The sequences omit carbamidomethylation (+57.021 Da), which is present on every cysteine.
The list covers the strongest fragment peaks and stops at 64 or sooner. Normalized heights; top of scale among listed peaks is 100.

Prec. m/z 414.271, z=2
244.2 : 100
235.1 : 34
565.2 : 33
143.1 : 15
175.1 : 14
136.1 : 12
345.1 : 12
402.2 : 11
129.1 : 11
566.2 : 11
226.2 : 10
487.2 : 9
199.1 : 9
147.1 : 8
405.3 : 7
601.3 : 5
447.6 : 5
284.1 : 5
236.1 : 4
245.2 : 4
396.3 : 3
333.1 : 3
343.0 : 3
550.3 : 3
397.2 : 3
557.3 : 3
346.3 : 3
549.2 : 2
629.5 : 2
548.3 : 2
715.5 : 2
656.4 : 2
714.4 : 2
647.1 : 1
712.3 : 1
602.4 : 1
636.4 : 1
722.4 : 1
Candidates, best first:
- KDVIKPK | 0.30
Measured neutral mass: 826.527 Da
Explained peaks:
129.1 → y1-H2O
147.1 → y1
226.2 → b2-H2O or y2-H2O
244.2 → y2 or b2
405.3 → precursor-H2O++

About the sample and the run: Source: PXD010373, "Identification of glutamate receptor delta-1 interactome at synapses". Organism: Mus musculus. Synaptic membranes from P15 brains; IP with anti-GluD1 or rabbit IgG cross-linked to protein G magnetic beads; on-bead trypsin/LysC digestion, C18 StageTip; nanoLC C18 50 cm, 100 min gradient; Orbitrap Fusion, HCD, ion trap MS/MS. The sample: strain: Swiss; material: brain synaptic membrane fraction; time: postnatal day 15; extract: immunoprecipitation, on-bead tryptic digest. enzyme=trypsin. Instrument = Orbitrap Fusion Lumos; fragmentation = HCD. Expect fragment mass errors of up to 0.5 m/z.